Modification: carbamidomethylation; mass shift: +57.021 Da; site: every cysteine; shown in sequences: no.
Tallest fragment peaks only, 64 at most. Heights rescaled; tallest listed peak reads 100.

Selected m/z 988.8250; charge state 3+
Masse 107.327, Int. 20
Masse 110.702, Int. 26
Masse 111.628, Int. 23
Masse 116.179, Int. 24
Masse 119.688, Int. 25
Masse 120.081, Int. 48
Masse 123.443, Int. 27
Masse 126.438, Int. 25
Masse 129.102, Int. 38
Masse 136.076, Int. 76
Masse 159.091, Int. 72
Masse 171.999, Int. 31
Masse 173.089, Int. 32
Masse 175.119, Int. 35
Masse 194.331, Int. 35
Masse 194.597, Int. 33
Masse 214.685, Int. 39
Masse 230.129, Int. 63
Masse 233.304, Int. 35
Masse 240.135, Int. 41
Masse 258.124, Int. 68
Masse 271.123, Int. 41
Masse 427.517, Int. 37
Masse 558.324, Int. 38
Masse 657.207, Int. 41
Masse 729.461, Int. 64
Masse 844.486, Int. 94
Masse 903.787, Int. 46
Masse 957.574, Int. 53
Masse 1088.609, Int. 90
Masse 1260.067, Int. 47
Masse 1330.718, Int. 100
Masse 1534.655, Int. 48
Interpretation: WALENCKDDLEFLNQMIDKELIAR (highly likely, 90%)
Mods: only the fixed ones
Chemical formula: C130H206N34O41S2
Matched intensity: 45%
Cleavages seen: 7 of 23
Protein: Asparagine--tRNA ligase (asnS, A0A2M8TUD0)
Protein's organism: Prevotella intermedia
Precursor neutral mass: 2963.453 Da
Order not shown by the fragments: W1-A2, L3-L13, N14-Q15, K19-A23
What each peak is:
175.119	y1 +R
729.461	y6
844.486	y7 +D
957.574	y8 +I
1088.609	y9 +M
1330.718	y11 +NQ
258.124	b2 +WA
230.129	a2
120.081	imm F
159.091	imm W

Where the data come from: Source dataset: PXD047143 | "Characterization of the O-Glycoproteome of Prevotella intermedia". This one is from Prevotella intermedia ATCC 25611 = DSM 20706. Conditions of this sample: strain: ATCC 25611. Proteins were cut into peptides with trypsin. MS/MS acquired on Orbitrap Fusion Lumos.